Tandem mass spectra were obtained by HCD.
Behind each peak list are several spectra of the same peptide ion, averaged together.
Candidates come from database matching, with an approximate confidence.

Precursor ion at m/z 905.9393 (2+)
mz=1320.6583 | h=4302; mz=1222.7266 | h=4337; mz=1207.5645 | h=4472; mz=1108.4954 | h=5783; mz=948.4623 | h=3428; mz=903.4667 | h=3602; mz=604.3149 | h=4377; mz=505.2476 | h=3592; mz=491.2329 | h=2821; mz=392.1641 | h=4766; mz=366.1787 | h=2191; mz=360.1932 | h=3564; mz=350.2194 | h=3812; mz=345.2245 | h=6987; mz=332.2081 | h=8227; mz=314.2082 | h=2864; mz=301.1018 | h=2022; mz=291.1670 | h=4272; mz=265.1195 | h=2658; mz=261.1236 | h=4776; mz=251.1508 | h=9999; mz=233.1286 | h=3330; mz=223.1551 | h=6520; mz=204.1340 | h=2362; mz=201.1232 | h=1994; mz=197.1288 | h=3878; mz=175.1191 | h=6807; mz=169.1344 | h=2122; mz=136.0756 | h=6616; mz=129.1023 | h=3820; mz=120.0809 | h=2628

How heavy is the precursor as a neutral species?
Take the m/z, subtract 1.00728, multiply what remains by 2, and you get 1809.864 Da.

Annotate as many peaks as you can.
{"129.1023": "y1-H2O", "136.0756": "imm Y", "169.1344": "a2", "197.1288": "b2", "204.1340": "y2", "233.1286": "internal-PY-CO", "261.1236": "internal-PY", "291.1670": "y3", "360.1932": "b3", "392.1641": "internal-PYM", "491.2329": "b4", "505.2476": "internal-PYML", "604.3149": "b5", "948.4623": "y9", "1108.4954": "y10", "1207.5645": "y11", "1320.6583": "y12"}

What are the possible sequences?
VPYMLVC[Carbamidomethyl]GDKEVESGK
Confidence in the match: 99%

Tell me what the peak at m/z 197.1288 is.
Ion: b2. m/z: 197.1288. Corresponds to the first 2 residues (VP), charge 1+.

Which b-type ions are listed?
b2, b3, b4 and b5.

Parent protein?
Threonine--tRNA ligase (thrS, P0A8M3), residues 590 to 605.

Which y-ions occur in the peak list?
y2, y3, y9, y10, y11 and y12.